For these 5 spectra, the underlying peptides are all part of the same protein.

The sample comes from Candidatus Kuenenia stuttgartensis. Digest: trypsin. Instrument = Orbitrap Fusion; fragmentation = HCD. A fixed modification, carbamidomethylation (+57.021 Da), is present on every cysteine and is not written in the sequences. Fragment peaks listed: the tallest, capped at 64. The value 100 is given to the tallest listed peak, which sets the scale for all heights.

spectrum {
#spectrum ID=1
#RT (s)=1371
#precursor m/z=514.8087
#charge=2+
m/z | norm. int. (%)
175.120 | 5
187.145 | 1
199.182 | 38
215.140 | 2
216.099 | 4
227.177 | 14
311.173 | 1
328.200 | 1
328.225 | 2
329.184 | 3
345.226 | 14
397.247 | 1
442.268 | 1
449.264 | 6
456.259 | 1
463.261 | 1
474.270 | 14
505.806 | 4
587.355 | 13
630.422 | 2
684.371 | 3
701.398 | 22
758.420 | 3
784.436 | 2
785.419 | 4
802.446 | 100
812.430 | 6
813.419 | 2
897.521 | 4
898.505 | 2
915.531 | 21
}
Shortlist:
- ILTNLEGIR: firm, 99%
Annotated peaks: 175.120 [y1]; 187.145 [internal LT-CO]; 199.182 [a2]; 215.140 [internal LT]; 216.099 [internal TN]; 227.177 [b2]; 311.173 [internal LTN-H2O]; 328.200 [y3-NH3]; 328.225 [b3]; 329.184 [internal LTN]; 345.226 [y3]; 442.268 [b4]; 449.264 [y8-H2O++]; 456.259 [y4-H2O]; 474.270 [y4]; 505.806 [precursor-H2O++]; 587.355 [y5]; 684.371 [y6-NH3]; 701.398 [y6]; 784.436 [y7-H2O]; 785.419 [y7-NH3]; 802.446 [y7]; 897.521 [y8-H2O]; 898.505 [y8-NH3]; 915.531 [y8]

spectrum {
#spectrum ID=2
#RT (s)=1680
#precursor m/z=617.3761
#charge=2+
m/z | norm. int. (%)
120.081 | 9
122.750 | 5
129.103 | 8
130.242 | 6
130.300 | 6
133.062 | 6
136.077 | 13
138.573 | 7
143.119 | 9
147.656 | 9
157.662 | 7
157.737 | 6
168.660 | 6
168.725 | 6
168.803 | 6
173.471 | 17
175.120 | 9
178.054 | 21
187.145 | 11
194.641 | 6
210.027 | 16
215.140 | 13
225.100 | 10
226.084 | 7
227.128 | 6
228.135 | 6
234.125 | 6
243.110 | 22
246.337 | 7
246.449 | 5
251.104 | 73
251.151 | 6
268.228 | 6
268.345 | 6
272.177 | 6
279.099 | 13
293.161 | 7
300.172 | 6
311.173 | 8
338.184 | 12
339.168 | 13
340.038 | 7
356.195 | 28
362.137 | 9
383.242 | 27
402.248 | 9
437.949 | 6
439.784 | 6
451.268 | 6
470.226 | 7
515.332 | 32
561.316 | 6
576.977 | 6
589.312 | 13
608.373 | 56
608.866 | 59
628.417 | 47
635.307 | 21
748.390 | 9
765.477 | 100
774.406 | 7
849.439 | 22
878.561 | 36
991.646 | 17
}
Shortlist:
- QNLIHIINLR: firm, 99%
Annotated peaks: 175.120 [y1]; 225.100 [b2-H2O]; 226.084 [b2-NH3]; 228.135 [internal NL]; 243.110 [b2]; 251.151 [internal IH]; 338.184 [b3-H2O]; 339.168 [b3-NH3]; 356.195 [b3]; 383.242 [y6++]; 402.248 [y3]; 439.784 [y7++]; 451.268 [b4-H2O]; 515.332 [y4]; 589.312 [b5-NH3]; 608.373 [precursor-H2O++]; 608.866 [precursor-NH3++]; 628.417 [y5]; 765.477 [y6]; 878.561 [y7]; 991.646 [y8]

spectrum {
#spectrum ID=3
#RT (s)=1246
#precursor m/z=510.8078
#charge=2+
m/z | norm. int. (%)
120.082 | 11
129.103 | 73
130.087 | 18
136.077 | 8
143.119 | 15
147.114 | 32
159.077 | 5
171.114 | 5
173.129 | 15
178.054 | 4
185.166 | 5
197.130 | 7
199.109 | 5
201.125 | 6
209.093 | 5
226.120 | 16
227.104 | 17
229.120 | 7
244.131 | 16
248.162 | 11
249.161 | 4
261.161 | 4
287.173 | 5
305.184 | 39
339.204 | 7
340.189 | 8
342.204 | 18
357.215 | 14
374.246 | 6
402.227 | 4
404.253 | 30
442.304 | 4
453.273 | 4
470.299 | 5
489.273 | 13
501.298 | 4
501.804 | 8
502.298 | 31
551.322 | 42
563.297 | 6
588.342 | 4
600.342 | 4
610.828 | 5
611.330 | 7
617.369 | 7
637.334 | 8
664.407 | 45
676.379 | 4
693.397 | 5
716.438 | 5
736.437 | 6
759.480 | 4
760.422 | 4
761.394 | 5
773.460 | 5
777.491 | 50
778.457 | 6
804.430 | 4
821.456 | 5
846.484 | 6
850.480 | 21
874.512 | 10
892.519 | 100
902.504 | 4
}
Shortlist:
- KDILFVGTK: firm, 99%
Annotated peaks: 120.082 [imm(F)]; 129.103 [y1-H2O]; 130.087 [y1-NH3]; 147.114 [y1]; 159.077 [internal GT]; 201.125 [internal DI-CO]; 226.120 [b2-H2O]; 227.104 [b2-NH3]; 229.120 [internal DI]; 244.131 [b2]; 248.162 [y2]; 261.161 [internal LF]; 287.173 [y3-H2O]; 305.184 [y3]; 339.204 [b3-H2O]; 340.189 [b3-NH3]; 342.204 [internal DIL]; 357.215 [b3]; 374.246 [internal ILF]; 404.253 [y4]; 442.304 [a4]; 453.273 [b4-NH3]; 470.299 [b4]; 489.273 [internal DILF]; 501.804 [precursor-H2O++]; 502.298 [precursor-NH3++]; 551.322 [y5]; 600.342 [b5-NH3]; 617.369 [b5]; 664.407 [y6]; 716.438 [b6]; 759.480 [y7-H2O]; 773.460 [b7]; 777.491 [y7]; 874.512 [b8]; 892.519 [y8]

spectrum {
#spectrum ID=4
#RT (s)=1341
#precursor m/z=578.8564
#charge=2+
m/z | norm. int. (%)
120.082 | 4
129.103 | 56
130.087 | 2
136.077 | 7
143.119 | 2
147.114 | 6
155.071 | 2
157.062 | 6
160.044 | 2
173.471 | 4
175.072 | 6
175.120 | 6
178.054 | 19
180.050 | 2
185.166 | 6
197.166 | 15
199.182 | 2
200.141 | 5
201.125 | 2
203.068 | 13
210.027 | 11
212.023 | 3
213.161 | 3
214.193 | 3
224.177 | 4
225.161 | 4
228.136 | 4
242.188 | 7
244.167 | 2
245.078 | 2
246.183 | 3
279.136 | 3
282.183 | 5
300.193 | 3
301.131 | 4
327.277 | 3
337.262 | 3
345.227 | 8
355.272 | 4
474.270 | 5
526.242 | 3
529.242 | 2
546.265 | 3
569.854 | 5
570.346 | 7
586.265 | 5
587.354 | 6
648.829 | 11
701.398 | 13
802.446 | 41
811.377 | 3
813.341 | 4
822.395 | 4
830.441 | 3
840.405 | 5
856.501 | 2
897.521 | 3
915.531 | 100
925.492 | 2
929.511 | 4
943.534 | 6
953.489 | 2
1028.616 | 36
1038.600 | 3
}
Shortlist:
- KILTNLEGIR: firm, 99%
Annotated peaks: 175.120 [y1]; 200.141 [internal NL-CO]; 214.193 [a2]; 224.177 [b2-H2O]; 225.161 [b2-NH3]; 228.136 [internal NL]; 242.188 [b2]; 327.277 [a3]; 337.262 [b3-H2O]; 345.227 [y3]; 355.272 [b3]; 474.270 [y4]; 569.854 [precursor-H2O++]; 570.346 [precursor-NH3++]; 587.354 [y5]; 701.398 [y6]; 802.446 [y7]; 897.521 [y8-H2O]; 915.531 [y8]; 1028.616 [y9]

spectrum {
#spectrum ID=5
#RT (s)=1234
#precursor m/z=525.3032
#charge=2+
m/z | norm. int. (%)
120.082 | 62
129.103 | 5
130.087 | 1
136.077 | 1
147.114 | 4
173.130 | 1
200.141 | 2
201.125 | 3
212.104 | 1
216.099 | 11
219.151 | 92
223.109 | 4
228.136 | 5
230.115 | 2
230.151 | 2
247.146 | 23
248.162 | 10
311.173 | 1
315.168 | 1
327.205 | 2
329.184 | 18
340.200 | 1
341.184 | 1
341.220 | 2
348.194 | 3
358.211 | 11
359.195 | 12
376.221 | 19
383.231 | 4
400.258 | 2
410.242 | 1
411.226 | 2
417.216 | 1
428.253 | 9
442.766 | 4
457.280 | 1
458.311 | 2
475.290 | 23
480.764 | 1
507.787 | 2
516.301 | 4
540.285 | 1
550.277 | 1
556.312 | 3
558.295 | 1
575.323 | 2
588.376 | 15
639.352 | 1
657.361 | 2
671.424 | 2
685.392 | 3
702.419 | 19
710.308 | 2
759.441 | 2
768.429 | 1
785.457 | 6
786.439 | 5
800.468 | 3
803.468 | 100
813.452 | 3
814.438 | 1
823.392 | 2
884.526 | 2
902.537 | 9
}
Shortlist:
- FVTNLVQTK: firm, 99%
Annotated peaks: 120.082 [imm(F)]; 129.103 [y1-H2O]; 130.087 [y1-NH3]; 147.114 [y1]; 173.130 [internal VT-CO]; 200.141 [internal NL-CO]; 201.125 [internal VT]; 212.104 [internal QT-H2O]; 216.099 [internal TN]; 219.151 [a2]; 228.136 [internal NL]; 230.115 [internal QT]; 230.151 [y2-H2O]; 247.146 [b2]; 248.162 [y2]; 311.173 [internal TNL-H2O]; 315.168 [internal VTN]; 327.205 [internal NLV]; 329.184 [internal TNL]; 341.220 [internal LVQ]; 348.194 [b3]; 358.211 [y3-H2O]; 359.195 [y3-NH3]; 376.221 [y3]; 428.253 [internal VTNL]; 442.766 [y8-H2O++]; 457.280 [y4-H2O]; 475.290 [y4]; 516.301 [precursor-H2O++]; 558.295 [b5-NH3]; 575.323 [b5]; 588.376 [y5]; 657.361 [b6-NH3]; 685.392 [y6-NH3]; 702.419 [y6]; 785.457 [y7-H2O]; 786.439 [y7-NH3]; 803.468 [y7]; 884.526 [y8-H2O]; 902.537 [y8]

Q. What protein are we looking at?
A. Small ribosomal subunit protein uS2 (rpsB, Q1Q2J5, Kuenenia stuttgartiensis).

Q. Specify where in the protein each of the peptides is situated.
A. QNLIHIINLR (35-44), FVTNLVQTK (56-64), KDILFVGTK (65-73), KILTNLEGIR (143-152), ILTNLEGIR (144-152).

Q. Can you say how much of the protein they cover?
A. Coverage: 38 of 234 residues, 16%.